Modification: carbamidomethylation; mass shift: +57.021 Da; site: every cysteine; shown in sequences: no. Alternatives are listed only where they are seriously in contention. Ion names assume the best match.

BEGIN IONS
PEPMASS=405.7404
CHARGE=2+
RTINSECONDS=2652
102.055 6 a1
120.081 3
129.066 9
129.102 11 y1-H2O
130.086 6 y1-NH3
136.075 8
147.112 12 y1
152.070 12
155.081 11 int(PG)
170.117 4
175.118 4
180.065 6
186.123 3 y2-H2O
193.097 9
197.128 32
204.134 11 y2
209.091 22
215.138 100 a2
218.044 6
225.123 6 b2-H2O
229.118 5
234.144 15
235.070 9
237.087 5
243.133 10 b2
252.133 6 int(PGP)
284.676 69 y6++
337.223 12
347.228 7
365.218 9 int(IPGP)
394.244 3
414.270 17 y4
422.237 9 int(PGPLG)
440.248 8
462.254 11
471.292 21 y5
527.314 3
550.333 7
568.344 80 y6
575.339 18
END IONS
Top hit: EIPGPLGK
Confidence in the match: more likely than not
Could also be: ELPGPLGK [less likely]
These differ only by I and L, which have the same mass.

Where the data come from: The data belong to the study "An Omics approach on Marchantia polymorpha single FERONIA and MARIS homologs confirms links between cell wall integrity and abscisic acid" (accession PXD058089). The sample derives from Marchantia polymorpha. Enzymatic digestion was performed using trypsin. Acquisition: HCD on Q Exactive Plus.